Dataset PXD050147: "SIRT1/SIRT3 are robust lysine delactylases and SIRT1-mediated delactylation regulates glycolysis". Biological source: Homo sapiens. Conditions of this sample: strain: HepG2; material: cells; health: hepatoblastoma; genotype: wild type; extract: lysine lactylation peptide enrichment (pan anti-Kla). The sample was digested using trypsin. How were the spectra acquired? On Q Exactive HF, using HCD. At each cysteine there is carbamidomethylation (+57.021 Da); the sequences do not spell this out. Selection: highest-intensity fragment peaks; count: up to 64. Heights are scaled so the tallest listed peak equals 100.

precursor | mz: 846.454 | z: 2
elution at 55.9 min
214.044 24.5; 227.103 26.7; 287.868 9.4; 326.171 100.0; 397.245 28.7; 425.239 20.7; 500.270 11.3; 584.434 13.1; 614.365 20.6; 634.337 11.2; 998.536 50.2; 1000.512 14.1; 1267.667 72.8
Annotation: 614.365 = y5, 998.536 = y9, 1267.667 = y12, 634.337 = y12++, 326.171 = b3, 425.239 = b4, 397.245 = a4, 227.103 = PE internal
Leading candidate: VPEVPTAPATDAAPK[Lactyl]R [0.35]